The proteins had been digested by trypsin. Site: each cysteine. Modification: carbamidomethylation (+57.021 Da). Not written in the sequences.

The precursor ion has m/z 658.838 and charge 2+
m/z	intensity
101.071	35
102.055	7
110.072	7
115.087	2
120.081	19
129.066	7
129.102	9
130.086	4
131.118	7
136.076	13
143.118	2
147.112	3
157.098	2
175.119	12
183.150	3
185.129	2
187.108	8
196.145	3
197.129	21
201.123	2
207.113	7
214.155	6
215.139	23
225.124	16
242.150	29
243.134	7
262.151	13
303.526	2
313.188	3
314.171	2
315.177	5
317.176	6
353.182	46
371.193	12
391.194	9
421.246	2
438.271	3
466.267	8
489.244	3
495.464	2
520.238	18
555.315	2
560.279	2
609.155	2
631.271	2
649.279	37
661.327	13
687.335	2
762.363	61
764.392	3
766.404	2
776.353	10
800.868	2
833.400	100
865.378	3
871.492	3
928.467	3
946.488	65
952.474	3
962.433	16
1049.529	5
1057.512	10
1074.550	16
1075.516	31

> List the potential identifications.
ELQLALEEESR
Chance of being right: 99%
Could also be: -

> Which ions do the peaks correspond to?
- 175.12: y1
- 262.15: y2
- 391.19: y3
- 520.24: y4
- 649.28: y5
- 762.36: y6
- 833.40: y7
- 946.49: y8
- 1074.55: y9
- 243.13: b2
- 371.19: b3
- 555.32: b5
- 631.27: y5-H2O
- 928.47: y8-H2O
- 1057.51: y9-NH3
- 225.12: b2-H2O
- 353.18: b3-H2O
- 466.27: b4-H2O
- 102.06: a1
- 215.14: a2
- 185.13: int LA
- 214.16: int LQ-CO
- 242.15: int LQ
- 313.19: int QLA
- 314.17: int ALE
- 101.07: imm(Q)

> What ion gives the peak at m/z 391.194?
For m/z 391.194, the assignment is y3: the last 3 residues (ESR), charge 1+.

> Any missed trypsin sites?
No missed sites.